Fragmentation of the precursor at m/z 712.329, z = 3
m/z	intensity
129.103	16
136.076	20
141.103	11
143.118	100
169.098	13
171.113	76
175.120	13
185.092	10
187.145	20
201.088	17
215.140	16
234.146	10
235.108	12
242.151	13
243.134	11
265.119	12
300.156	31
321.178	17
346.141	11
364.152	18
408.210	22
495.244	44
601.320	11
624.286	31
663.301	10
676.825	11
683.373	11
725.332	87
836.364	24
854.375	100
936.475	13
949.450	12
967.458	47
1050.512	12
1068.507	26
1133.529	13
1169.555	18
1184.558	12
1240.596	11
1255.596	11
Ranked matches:
* GLEYAEMTATTLETESSSSK (prob. 99%)
Mods: none | Molecular formula: C88H143N21O38S | Calculated monoisotopic mass: 2133.9624 Da | Bonds covered: 14 of 19 | Observed mass: 2133.965 Da | Stretches of unproven order: G1-L2, Y4-E6, M7-T8, S19-K20
Assignments: 234.146 [y2]; 321.178 [y3]; 408.210 [y4]; 495.244 [y5]; 624.286 [y6]; 725.332 [y7]; 854.375 [y8]; 967.458 [y9]; 1068.507 [y10]; 1169.555 [y11]; 1240.596 [y12]; 171.113 [b2]; 300.156 [b3]; 663.301 [b6]; 129.103 [y1-H2O]; 836.364 [y8-H2O]; 949.450 [y9-H2O]; 143.118 [a2]; 187.145 [TL-CO internal]; 201.088 [AE internal]; 215.140 [TL internal]; 235.108 [YA internal]; 243.134 [LE internal]; 346.141 [EYA-H2O internal]; 364.152 [EYA internal]; 136.076 [imm(Y)]

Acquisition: The origin of the sample is Homo sapiens. The digesting enzyme was trypsin. Ions fragmented via HCD.